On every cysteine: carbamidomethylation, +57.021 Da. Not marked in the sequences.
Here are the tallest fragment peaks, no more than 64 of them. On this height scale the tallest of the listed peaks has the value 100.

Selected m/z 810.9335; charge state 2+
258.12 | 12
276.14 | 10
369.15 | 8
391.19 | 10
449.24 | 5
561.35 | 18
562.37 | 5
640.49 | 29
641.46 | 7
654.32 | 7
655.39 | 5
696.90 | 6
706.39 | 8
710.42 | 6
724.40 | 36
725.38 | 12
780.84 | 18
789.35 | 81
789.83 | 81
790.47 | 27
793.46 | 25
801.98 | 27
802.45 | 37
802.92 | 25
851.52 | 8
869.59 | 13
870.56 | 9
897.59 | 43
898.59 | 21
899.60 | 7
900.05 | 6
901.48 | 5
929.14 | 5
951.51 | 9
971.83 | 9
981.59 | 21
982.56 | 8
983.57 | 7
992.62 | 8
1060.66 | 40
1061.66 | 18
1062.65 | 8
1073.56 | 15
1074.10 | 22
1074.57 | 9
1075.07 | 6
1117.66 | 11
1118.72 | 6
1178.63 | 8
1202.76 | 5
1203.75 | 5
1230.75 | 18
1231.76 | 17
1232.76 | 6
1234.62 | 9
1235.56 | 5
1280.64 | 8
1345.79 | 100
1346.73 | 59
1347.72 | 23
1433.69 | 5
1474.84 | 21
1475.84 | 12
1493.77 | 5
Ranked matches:
#1 ALRGLETGVYGLDEK (0.99)
Elemental formula: C71H117N19O24
Calculated mass: 1619.8519 Da
Precursor error: +0.3 ppm
Share of listed intensity explained: 53%
Bonds covered: 8 of 14
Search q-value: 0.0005
Source protein: Carbamoyl phosphate synthase large chain (carB, A0A1E7YTY9)
Taxon: Acidithiobacillus caldus
Order not shown by the fragments: A1-R3, G4-E6, T7-V9
Fragment matches: y2-H2O 258.12, y2 276.14, y3 391.19, y5 561.35, y5 M+1 562.37, b6 640.49, b6 M+1 641.46, y6-H2O 706.39, y6 724.40, y6 M+1 725.38, parent-H2O++ 801.98, a9 869.59, b9 897.59, b9 M+1 898.59, y9 981.59, y9 M+1 982.56, b10 1060.66, b10 M+1 1061.66, b11 1117.66, b11 M+1 1118.72, a12 1202.76, b12 1230.75, b12 M+1 1231.76, y12 1280.64, b13 1345.79, b13 M+1 1346.73, b14 1474.84, b14 M+1 1475.84

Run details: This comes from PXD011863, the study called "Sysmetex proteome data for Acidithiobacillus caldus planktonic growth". The sample was prepared from Acidithiobacillus caldus. Digestion enzyme: trypsin. These spectra were measured on LTQ Orbitrap Elite. Expect fragment mass errors of up to 0.5 m/z.